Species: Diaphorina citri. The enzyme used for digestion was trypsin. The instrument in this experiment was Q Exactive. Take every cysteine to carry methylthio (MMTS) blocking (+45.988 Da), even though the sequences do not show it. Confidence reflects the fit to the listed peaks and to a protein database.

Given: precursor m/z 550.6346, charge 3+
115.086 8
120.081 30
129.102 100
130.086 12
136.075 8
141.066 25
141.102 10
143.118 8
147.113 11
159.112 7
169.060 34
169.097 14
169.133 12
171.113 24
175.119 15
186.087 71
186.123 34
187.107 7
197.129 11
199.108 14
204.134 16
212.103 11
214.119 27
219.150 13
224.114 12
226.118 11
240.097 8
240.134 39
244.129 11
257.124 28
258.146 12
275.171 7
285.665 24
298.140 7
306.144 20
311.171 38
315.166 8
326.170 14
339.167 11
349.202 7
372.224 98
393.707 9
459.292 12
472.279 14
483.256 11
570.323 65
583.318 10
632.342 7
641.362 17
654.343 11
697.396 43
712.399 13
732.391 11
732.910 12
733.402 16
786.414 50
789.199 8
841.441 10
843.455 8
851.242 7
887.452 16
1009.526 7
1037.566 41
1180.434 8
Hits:
#1 ANAVEKPVEAAPTPAGK (0.99)
Mods: none; Theoretical neutral mass: 1648.8784 Da; Explained intensity: 62%; Bonds covered: 11 of 16; Source protein: Proteoglycan 4-like (LOC103524980, A0A3Q0INY9); Residues: 342-358; Neutral mass: 1648.882 Da; Order not fixed by the main ion series: A1-N2, V4-K6, P7-V8, P12-T13
Assignments: y1-18 at 129.102, y4 at 372.224, b2 at 186.087, y6 at 570.323, y11 at 1037.566, int AAP at 240.134, b2-17 at 169.060, y2-18 at 186.123, b3 at 257.124, y6^2 at 285.665, int AV at 171.113, y7 at 641.362, y2 at 204.134, int PVE at 326.170, int AP at 169.097, int PT at 199.108, y8 at 712.399, int PV-28 at 169.133, y1-17 at 130.086, y15^2 at 732.910, y3-17 at 258.146, y1 at 147.113, b4-17 at 339.167, int PV at 197.129, int PAG at 226.118, int AP-28 at 141.102, y9 at 841.441, b3-17 at 240.097, int AV-28 at 143.118, b10 at 1009.526, y2-17 at 187.107, y3 at 275.171